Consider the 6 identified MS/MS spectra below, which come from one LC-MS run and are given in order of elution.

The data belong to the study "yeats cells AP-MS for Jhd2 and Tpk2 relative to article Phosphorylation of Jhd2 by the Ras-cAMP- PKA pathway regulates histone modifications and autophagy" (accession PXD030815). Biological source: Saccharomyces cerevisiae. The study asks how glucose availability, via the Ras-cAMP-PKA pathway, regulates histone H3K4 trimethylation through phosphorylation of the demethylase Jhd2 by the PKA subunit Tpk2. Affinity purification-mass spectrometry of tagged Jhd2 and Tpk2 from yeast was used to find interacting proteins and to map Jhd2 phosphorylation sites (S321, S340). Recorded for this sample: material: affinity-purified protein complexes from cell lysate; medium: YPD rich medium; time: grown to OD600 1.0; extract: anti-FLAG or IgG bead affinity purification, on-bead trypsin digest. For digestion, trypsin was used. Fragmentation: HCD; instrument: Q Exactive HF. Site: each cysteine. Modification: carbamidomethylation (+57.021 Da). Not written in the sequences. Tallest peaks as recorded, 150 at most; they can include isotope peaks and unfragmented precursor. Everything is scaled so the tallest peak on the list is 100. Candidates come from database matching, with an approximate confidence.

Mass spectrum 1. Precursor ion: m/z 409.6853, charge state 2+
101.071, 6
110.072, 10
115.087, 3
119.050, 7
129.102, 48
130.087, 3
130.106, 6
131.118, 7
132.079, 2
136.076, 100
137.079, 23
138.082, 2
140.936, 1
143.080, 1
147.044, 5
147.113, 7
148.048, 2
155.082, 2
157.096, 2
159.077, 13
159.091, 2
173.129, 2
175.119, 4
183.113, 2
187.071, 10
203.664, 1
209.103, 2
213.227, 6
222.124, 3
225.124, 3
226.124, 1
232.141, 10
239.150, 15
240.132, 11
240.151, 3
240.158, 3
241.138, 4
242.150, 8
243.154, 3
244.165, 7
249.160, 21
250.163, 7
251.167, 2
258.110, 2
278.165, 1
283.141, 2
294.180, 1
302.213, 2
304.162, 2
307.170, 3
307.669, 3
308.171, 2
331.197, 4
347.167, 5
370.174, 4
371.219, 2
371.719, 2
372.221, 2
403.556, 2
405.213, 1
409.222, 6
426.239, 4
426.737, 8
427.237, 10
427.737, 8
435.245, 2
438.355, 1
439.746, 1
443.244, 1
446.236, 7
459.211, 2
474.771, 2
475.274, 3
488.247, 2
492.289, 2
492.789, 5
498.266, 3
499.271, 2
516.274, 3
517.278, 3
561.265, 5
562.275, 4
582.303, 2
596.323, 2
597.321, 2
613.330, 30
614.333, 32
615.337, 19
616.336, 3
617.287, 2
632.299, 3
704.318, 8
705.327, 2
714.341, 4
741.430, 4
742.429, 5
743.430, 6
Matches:
1) DAADVN(deam)GR 0.90
Mods: deamidation on N6; Mass error: -0.7 ppm; Intensity explained: 9%; Protein match: Protein TMA108 (TMA108, P40462); Observed mass: 817.356 Da; Residues the ladder does not order: D1-A2
Matched peaks:
175.119,y1
232.141,y2
347.167,y3
446.236,y4
561.265,y5
632.299,y6
187.071,b2
258.110,b3
159.077,a2

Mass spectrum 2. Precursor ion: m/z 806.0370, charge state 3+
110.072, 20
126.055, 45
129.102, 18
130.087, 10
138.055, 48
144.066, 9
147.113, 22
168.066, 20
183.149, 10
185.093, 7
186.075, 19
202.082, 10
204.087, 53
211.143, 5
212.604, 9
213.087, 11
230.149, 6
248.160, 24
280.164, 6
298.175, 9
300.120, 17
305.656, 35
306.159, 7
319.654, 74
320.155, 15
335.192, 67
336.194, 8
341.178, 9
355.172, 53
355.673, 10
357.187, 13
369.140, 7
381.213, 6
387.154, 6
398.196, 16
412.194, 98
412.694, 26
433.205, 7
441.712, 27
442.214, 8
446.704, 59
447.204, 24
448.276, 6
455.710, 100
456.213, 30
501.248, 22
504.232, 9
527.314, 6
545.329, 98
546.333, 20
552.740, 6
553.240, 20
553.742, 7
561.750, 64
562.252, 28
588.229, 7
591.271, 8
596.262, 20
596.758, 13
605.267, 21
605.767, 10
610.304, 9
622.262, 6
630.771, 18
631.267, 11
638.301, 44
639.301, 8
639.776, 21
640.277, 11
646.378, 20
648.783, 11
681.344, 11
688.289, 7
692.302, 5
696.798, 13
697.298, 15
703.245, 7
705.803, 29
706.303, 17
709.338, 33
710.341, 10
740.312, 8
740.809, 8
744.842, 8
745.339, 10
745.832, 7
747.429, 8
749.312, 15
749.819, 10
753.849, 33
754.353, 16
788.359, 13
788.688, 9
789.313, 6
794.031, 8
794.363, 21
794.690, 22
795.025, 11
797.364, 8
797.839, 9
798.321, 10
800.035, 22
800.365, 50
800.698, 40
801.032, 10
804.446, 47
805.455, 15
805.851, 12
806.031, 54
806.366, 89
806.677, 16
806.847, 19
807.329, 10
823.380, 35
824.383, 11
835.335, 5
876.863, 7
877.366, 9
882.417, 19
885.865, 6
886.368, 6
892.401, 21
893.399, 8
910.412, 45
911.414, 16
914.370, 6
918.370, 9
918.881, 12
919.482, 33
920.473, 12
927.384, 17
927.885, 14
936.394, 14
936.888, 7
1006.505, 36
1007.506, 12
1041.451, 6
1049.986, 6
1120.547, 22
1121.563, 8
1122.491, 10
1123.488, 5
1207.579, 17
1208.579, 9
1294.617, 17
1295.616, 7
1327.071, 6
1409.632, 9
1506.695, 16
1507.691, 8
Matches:
1) RAEGSHANSPDSSNSN(deam)GTTPISTK 0.90
Mods: deamidation on N16; Mass error: -0.3 ppm; Intensity explained: 74%; Protein match: High-affinity glutamine permease (GNP1, P48813); Observed mass: 2415.089 Da; Residues the ladder does not order: R1-E3, G4-H6, N16-G17
Matched peaks:
147.113,y1
248.160,y2
335.192,y3
448.276,y4
545.329,y5
646.378,y6
747.429,y7
1006.505,y10
1120.547,y11
1207.579,y12
1294.617,y13
1409.632,y14
1506.695,y15
753.849,y15 2+
797.364,y16 2+
357.187,b3
638.301,b6
319.654,b6 2+
709.338,b7
355.172,b7 2+
823.380,b8
412.194,b8 2+
910.412,b9
455.710,b9 2+
504.232,b10 2+
1122.491,b11
561.750,b11 2+
605.267,b12 2+
648.783,b13 2+
705.803,b14 2+
749.312,b15 2+
885.865,b18 2+
936.394,b19 2+
1041.451,b21 2+
129.102,y1-H2O
130.087,y1-NH3
230.149,y2-H2O
527.314,y5-H2O
744.842,y15-H2O 2+
745.339,y15-NH3 2+
788.359,y16-H2O 2+
892.401,b9-H2O
446.704,b9-H2O 2+
552.740,b11-H2O 2+
553.240,b11-NH3 2+
596.262,b12-H2O 2+
639.776,b13-H2O 2+
696.798,b14-H2O 2+
740.312,b15-H2O 2+
740.809,b15-NH3 2+
798.321,b16-NH3 2+
876.863,b18-H2O 2+
927.384,b19-H2O 2+
610.304,a6
681.344,a7
882.417,a9
800.035,p-H2O 3+
800.365,p-NH3 3+
806.031,p 3+
183.149,internal PI-CO
185.093,internal SP
202.082,internal NS
211.143,internal PI
213.087,internal PD
280.164,internal PIS-H2O
298.175,internal PIS
300.120,internal SPD
588.229,internal PDSSNS
110.072,imm. H
320.155,b6 2+ M+1
336.194,y3 M+1
355.673,b7 2+ M+1
412.694,b8 2+ M+1
447.204,b9-H2O 2+ M+1
456.213,b9 2+ M+1
546.333,y5 M+1
553.742,b11-NH3 2+ M+1
562.252,b11 2+ M+1
605.767,b12 2+ M+1
639.301,b6 M+1
640.277,b13-H2O 2+ M+1
697.298,b14-H2O 2+ M+1
706.303,b14 2+ M+1
710.341,b7 M+1
749.819,b15 2+ M+1
754.353,y15 2+ M+1
800.698,p-NH3 3+ M+1
801.032,p-NH3 3+ M+2
806.366,p 3+ M+1
824.383,b8 M+1
877.366,b18-H2O 2+ M+1
886.368,b18 2+ M+1
893.399,b9-H2O M+1
911.414,b9 M+1
927.885,b19-H2O 2+ M+1
936.888,b19 2+ M+1
1007.506,y10 M+1
1123.488,b11 M+1
1208.579,y12 M+1
1295.616,y13 M+1
1507.691,y15 M+1

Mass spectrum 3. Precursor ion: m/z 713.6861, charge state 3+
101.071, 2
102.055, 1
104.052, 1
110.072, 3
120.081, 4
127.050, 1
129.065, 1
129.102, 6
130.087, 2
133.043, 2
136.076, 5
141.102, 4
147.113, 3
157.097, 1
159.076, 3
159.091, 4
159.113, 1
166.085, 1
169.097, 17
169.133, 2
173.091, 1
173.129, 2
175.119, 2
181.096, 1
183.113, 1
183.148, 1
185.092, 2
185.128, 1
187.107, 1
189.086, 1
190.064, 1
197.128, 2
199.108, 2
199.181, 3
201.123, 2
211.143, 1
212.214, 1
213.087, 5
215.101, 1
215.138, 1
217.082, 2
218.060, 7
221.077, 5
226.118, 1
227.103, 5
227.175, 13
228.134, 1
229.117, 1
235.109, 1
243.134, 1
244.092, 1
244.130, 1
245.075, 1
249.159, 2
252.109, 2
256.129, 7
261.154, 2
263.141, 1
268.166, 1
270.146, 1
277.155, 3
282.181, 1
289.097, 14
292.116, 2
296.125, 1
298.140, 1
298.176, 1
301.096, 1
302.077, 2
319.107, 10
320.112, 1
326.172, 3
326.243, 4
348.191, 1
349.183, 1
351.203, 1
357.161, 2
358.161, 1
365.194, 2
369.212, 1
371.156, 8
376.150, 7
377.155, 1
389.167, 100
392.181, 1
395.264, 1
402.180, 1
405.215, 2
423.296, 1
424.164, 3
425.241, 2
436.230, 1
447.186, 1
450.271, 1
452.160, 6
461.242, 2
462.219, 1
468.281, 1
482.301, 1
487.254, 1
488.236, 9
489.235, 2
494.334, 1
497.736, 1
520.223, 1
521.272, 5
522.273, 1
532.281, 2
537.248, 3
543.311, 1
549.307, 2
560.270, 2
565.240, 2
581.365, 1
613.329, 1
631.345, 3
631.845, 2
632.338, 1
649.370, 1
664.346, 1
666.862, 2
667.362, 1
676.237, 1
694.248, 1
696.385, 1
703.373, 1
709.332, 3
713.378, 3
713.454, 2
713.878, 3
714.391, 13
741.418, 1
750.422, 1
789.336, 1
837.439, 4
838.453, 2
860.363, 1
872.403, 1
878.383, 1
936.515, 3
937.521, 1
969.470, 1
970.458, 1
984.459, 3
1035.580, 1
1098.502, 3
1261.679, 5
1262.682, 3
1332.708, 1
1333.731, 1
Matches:
1) CGTPDYIAPEVVSTKPYNK 0.99
Mods: only the fixed ones; Mass error: +0.5 ppm; Intensity explained: 18%; Observed mass: 2138.036 Da; Residues the ladder does not order: C1-G2, P4-Y6, P9-E10, P16-Y17
Matched peaks:
147.113,y1
261.154,y2
521.272,y4
649.370,y5
750.422,y6
837.439,y7
936.515,y8
1035.580,y9
1261.679,y11
631.345,y11 2+
1332.708,y12
666.862,y12 2+
218.060,b2
319.107,b3
694.248,b6
878.383,b8
129.102,y1-H2O
130.087,y1-NH3
244.130,y2-NH3
632.338,y5-NH3
301.096,b3-H2O
676.237,b6-H2O
789.336,b7-H2O
860.363,b8-H2O
133.043,a1
190.064,a2
102.055,imm. E
136.076,imm. Y
320.112,b3 M+1
522.273,y4 M+1
631.845,y11 2+ M+1
667.362,y12 2+ M+1
937.521,y8 M+1
1262.682,y11 M+1

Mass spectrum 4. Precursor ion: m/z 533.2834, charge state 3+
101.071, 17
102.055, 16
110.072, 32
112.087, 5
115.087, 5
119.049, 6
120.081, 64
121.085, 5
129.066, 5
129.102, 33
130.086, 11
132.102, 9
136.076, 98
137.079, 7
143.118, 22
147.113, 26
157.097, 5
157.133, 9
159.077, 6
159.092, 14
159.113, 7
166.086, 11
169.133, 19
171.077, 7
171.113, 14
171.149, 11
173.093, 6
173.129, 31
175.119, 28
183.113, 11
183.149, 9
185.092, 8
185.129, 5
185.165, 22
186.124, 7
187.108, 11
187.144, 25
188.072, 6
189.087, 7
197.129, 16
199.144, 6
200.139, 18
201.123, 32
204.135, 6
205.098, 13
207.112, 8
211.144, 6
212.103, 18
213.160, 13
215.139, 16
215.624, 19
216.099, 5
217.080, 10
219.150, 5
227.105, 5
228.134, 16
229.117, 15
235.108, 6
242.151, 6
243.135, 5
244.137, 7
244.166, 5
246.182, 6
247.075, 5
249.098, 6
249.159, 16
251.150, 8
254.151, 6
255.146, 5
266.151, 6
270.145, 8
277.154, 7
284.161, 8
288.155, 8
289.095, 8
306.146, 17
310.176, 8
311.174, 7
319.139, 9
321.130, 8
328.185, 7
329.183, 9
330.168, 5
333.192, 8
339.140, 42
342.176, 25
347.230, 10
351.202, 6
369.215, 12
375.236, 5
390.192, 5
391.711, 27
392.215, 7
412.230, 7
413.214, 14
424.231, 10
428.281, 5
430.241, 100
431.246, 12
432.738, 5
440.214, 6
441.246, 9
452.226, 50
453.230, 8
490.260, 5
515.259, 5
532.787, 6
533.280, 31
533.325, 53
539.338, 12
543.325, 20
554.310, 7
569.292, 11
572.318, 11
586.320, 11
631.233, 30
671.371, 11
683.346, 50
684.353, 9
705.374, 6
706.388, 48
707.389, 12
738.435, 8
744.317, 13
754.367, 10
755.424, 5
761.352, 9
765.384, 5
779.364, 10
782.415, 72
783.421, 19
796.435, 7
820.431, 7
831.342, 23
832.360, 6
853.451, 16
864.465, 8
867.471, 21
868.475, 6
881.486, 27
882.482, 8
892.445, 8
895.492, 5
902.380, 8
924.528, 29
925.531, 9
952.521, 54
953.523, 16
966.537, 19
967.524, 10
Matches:
1) SNHIPETIYLPSAR 0.99
Mods: none; Mass error: +1.5 ppm; Intensity explained: 28%; Protein match: Protein ECM21 (ECM21, P38167); Observed mass: 1596.828 Da; Residues the ladder does not order: S1-H3, P5-T7, S12-A13
Matched peaks:
175.119,y1
333.192,y3
430.241,y4
215.624,y4 2+
543.325,y5
706.388,y6
339.140,b3
452.226,b4
779.364,b7
390.192,b7 2+
892.445,b8
412.230,y4-H2O
413.214,y4-NH3
207.112,y4-NH3 2+
321.130,b3-H2O
761.352,b7-H2O
424.231,a4
533.280,p 3+
369.215,internal LPSA
102.055,imm. E
110.072,imm. H
112.087,imm. R-NH3
136.076,imm. Y
137.079,imm. Y M+1
431.246,y4 M+1
453.230,b4 M+1
707.389,y6 M+1

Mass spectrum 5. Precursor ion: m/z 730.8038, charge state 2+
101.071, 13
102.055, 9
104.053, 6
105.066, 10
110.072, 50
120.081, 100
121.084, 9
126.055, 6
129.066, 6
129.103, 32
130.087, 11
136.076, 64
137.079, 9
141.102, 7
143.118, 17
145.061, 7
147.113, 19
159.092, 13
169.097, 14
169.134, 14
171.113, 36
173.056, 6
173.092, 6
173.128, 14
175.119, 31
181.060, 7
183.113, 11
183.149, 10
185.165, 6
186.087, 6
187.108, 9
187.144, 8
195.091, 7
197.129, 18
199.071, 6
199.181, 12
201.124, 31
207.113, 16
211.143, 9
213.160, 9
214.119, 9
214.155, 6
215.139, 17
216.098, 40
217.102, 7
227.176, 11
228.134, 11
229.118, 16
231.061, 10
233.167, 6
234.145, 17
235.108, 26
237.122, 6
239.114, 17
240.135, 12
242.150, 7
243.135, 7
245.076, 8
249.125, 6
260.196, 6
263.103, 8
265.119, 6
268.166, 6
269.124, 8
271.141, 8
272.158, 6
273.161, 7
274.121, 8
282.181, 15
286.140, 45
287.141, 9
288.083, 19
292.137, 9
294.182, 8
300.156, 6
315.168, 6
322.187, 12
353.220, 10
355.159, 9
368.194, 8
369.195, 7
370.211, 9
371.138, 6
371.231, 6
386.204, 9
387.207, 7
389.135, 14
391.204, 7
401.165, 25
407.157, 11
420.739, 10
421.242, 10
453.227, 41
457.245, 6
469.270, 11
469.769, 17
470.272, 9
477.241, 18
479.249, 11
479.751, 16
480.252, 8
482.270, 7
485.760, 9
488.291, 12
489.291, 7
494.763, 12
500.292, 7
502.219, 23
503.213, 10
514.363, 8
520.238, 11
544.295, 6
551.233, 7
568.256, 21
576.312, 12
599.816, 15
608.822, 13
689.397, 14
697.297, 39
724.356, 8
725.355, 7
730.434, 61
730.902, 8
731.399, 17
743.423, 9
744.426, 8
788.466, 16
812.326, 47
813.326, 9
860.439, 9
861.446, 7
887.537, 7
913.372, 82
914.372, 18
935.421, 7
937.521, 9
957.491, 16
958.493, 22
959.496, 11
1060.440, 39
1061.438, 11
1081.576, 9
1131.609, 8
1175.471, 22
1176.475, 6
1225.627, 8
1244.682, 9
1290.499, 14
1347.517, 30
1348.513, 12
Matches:
1) LGDDFTDEDMFR 0.99
Mods: none; Mass error: +0.3 ppm; Intensity explained: 33%; Protein match: Trehalose-phosphatase (TPS2, P31688); Observed mass: 1459.593 Da; Residues the ladder does not order: none
Matched peaks:
175.119,y1
322.187,y2
453.227,y3
568.256,y4
697.297,y5
812.326,y6
913.372,y7
1060.440,y8
1175.471,y9
1290.499,y10
1347.517,y11
171.113,b2
286.140,b3
401.165,b4
551.233,y4-NH3
143.118,a2
288.083,internal GDD
102.055,imm. E
104.053,imm. M
120.081,imm. F
121.084,imm. F M+1
287.141,b3 M+1
813.326,y6 M+1
914.372,y7 M+1
1061.438,y8 M+1
1176.475,y9 M+1
1348.513,y11 M+1

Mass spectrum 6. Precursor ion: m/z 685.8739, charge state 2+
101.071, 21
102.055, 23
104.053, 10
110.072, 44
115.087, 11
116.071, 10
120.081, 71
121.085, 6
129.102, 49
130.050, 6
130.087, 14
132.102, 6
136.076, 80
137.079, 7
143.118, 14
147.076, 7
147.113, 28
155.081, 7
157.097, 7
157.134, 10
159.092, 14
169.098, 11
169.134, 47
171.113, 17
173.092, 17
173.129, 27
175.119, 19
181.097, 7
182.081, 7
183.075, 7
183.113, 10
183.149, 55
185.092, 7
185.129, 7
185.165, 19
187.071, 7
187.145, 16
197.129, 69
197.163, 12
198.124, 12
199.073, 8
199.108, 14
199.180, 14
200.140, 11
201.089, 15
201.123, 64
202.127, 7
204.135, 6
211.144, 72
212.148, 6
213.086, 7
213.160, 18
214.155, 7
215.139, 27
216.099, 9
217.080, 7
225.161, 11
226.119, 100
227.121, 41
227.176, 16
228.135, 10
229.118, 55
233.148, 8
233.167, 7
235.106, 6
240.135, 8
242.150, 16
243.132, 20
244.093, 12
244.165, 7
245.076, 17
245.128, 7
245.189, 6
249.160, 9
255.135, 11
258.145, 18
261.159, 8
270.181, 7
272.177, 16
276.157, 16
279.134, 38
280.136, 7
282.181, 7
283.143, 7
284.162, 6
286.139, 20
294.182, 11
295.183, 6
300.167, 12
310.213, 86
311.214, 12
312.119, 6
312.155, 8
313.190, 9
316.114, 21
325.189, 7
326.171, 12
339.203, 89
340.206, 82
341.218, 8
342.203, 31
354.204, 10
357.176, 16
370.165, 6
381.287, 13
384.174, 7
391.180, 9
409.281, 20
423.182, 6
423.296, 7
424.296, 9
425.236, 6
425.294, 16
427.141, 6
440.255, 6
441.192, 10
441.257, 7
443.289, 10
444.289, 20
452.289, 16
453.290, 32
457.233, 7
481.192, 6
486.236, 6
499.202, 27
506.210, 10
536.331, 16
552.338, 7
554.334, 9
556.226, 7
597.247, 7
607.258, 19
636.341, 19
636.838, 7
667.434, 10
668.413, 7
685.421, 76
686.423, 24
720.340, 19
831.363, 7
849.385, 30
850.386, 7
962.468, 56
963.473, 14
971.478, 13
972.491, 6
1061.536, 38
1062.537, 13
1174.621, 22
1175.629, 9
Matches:
1) VPLVIELTDDEK 0.99
Mods: none; Mass error: -0.6 ppm; Intensity explained: 26%; Protein match: Tryptophan--tRNA ligase, cytoplasmic (WRS1, Q12109); Observed mass: 1369.733 Da; Residues the ladder does not order: none
Matched peaks:
147.113,y1
276.157,y2
391.180,y3
506.210,y4
607.258,y5
720.340,y6
849.385,y7
962.468,y8
1061.536,y9
1174.621,y10
636.341,y11 2+
197.129,b2
310.213,b3
409.281,b4
129.102,y1-H2O
130.087,y1-NH3
258.145,y2-H2O
169.134,a2
381.287,a4
342.203,internal VIE
423.296,internal PLVI
552.338,internal PLVIE
102.055,imm. E
311.214,b3 M+1
636.838,y11 2+ M+1
850.386,y7 M+1
963.473,y8 M+1
1062.537,y9 M+1
1175.629,y10 M+1